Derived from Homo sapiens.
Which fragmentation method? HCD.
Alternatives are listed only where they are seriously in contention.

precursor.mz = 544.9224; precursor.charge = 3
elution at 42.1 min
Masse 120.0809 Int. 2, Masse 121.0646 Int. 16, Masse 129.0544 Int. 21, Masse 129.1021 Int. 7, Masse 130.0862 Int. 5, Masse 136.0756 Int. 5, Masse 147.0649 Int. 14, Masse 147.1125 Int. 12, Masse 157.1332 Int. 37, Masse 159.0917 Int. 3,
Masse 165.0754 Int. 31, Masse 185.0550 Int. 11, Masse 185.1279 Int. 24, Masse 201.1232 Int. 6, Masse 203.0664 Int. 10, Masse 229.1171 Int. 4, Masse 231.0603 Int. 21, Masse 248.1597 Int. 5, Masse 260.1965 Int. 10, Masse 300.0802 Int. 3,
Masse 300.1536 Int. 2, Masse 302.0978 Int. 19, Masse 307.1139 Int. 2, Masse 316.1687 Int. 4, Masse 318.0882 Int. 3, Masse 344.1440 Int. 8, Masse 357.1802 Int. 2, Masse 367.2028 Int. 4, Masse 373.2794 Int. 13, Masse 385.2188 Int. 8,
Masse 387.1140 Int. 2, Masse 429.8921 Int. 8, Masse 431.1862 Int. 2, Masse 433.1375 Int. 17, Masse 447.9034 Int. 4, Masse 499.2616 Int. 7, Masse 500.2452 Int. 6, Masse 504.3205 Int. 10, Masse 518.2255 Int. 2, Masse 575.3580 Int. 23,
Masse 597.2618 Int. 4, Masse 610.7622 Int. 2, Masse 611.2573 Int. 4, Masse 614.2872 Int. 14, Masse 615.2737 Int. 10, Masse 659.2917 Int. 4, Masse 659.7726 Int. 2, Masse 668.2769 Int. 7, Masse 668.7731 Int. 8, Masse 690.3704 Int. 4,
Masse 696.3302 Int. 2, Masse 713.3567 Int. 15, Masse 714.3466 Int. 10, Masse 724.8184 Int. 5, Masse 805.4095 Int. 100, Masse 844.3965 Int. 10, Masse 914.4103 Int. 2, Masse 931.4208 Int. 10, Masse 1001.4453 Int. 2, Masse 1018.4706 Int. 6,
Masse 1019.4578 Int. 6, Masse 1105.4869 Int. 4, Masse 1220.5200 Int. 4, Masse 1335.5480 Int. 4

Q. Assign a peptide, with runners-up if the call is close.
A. LAIDDSSSMVDNHTK
Confidence: 99%

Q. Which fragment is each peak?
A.
y1: 147.1125
y2: 248.1597
y3: 385.2188
y4: 499.2616
y5: 614.2872
y6: 713.3567
y6²⁺: 357.1802
y7: 844.3965
y8: 931.4208
y10: 1105.4869
y11: 1220.5200
y11²⁺: 610.7622
y12: 1335.5480
y12²⁺: 668.2769
y13²⁺: 724.8184
b2: 185.1279
y1-H2O: 129.1021
y1-NH3: 130.0862
y5-NH3: 597.2618
y6-NH3: 696.3302
y8-NH3: 914.4103
a2: 157.1332
internal AID: 300.1536
internal IDD: 344.1440
y12²⁺ 13C: 668.7731

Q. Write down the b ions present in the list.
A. b2.

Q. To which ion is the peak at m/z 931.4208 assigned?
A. The ion y8 gives the peak at m/z 931.4208; it corresponds to the last 8 residues (SMVDNHTK), charge 1+.

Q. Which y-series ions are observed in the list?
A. y1, y2, y3, y4, y5, y6, y7, y8, y10, y11, y12 and y13.